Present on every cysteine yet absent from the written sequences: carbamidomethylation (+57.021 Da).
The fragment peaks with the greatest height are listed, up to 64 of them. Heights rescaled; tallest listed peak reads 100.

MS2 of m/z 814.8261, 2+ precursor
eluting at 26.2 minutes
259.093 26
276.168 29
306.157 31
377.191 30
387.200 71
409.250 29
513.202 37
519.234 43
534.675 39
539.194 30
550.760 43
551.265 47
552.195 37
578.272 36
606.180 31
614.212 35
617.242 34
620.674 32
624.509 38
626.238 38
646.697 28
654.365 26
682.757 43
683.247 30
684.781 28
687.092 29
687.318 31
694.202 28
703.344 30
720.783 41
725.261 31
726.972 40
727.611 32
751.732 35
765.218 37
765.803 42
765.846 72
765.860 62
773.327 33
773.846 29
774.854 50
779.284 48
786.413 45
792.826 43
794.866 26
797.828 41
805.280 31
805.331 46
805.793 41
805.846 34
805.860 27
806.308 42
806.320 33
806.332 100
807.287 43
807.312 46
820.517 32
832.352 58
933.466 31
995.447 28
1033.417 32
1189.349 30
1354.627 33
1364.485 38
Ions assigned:
387.200 y3
832.352 y7
276.168 b2
779.284 b5-H2O
765.846 p-H3PO4++
806.308 p-NH3++
Sequences that fit:
1. KFY(+79.97)DYEANMPDR (prob. 45%)
2. KFYDY(+79.97)EANMPDR (prob. 40%)
Protein match: Uncharacterized protein NKAPD1 (NKAPD1, Q6ZUT1)
Position in protein: 96-107
Organism: Homo sapiens
Measured neutral mass: 1627.638 Da

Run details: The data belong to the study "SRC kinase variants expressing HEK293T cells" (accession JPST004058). Sample source (organism): Homo sapiens. Enzyme used for proteolysis: trypsin.